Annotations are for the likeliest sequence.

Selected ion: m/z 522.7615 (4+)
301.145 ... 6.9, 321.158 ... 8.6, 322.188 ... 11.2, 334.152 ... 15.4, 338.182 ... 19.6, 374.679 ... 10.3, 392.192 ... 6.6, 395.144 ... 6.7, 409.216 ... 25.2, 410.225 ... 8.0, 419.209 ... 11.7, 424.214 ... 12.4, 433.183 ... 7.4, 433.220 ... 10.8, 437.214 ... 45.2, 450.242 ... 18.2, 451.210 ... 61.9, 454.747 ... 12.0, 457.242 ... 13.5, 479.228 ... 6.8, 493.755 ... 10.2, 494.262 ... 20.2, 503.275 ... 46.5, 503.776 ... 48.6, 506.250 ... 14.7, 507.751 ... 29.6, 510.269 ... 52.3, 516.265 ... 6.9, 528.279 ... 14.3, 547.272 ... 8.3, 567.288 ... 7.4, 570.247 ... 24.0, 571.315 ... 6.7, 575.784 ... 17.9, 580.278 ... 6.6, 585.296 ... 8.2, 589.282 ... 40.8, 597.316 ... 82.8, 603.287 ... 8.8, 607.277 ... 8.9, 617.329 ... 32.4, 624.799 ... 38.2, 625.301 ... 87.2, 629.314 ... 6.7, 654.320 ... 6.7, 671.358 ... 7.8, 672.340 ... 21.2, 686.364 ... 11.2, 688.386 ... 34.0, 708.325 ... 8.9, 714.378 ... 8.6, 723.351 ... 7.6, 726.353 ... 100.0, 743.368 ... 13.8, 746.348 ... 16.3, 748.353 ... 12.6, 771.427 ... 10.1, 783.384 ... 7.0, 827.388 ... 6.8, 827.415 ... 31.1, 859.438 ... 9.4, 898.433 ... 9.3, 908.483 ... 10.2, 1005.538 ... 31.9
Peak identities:
b7+++: 301.145
y2-NH3: 321.158
b5++: 334.152
y2: 338.182
y3-NH3: 392.192
y3: 409.216
b7++: 451.210
b4-CH4SO: 506.250
b8++: 507.751
y4: 510.269
b4: 570.247
b9-H2O++: 580.278
y10-NH3++: 585.296
b9++: 589.282
y5-H2O: 607.277
b10++: 624.799
y5: 625.301
b11-H2O++: 672.340
y6-H2O: 708.325
b12-NH3++: 723.351
y6: 726.353
b6-H2O: 746.348
Assignment: RHEM(ox)PPHIYAITDTAYR as its M+1 isotope, 0.90
Theoretical neutral mass: 2086.0054 Da
Explained intensity: 46%
Bonds covered: 11 of 16
Precursor neutral mass: 2087.017 Da (M+1 peak)

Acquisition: Sample: Homo sapiens. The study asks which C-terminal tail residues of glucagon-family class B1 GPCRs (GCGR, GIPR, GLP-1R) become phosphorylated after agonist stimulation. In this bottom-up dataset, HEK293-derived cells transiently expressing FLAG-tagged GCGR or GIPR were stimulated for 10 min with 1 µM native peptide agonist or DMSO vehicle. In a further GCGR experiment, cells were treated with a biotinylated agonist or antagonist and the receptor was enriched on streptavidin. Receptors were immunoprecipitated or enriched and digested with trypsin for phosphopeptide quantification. Conditions of this sample: strain: FreeStyle 293-F; material: cells; treatment: vehicle (DMSO); time: 10 min. Digestion enzyme: trypsin.